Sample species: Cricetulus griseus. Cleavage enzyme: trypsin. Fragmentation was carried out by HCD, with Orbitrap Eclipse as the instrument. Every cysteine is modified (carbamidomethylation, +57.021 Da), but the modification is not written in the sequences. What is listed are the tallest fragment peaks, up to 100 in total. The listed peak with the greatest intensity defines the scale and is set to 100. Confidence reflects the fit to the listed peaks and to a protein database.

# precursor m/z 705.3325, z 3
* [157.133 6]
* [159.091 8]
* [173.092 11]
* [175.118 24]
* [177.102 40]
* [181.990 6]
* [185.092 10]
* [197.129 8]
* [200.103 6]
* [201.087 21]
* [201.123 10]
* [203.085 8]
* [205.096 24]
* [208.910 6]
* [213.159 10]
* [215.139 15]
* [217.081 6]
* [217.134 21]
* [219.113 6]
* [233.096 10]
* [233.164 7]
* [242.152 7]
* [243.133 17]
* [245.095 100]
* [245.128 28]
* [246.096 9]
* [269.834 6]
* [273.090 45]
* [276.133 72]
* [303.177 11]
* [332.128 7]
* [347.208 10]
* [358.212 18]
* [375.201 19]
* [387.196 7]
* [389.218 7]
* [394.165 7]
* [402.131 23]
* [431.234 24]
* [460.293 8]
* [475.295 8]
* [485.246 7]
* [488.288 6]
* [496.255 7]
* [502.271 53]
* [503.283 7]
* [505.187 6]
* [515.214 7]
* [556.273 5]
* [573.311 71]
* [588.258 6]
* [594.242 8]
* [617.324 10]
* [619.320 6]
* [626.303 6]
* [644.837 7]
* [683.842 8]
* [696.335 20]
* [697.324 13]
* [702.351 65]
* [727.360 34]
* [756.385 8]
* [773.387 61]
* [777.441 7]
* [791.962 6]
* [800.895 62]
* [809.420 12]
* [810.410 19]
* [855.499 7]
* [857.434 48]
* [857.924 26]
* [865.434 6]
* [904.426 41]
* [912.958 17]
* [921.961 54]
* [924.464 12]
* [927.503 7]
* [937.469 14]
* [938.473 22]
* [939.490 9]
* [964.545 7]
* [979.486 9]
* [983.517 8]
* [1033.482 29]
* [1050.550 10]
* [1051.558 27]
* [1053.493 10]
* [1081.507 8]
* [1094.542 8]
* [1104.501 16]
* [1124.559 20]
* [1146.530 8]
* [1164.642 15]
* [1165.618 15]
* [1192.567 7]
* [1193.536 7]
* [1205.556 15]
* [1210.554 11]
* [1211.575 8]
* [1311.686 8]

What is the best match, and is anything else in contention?
GFAVLEYETAEMAEAAQQR
Match confidence: 99%

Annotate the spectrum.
[(175.12, "y1 +R"), (303.18, "y2 +Q"), (431.23, "y3 +Q"), (502.27, "y4 +A"), (573.31, "y5 +A"), (702.35, "y6 +E"), (773.39, "y7 +A"), (387.20, "y7(2+)"), (904.43, "y8 +M"), (1033.48, "y9 +E"), (1104.50, "y10 +A"), (1205.56, "y11 +T"), (205.10, "b2 +GF"), (276.13, "b3 +A"), (375.20, "b4 +V"), (488.29, "b5 +L"), (617.32, "b6 +E"), (1081.51, "b10"), (1210.55, "b11 +E"), (485.25, "y4-NH3"), (177.10, "a2"), (347.21, "a4"), (460.29, "a5"), (332.13, "int AEM")]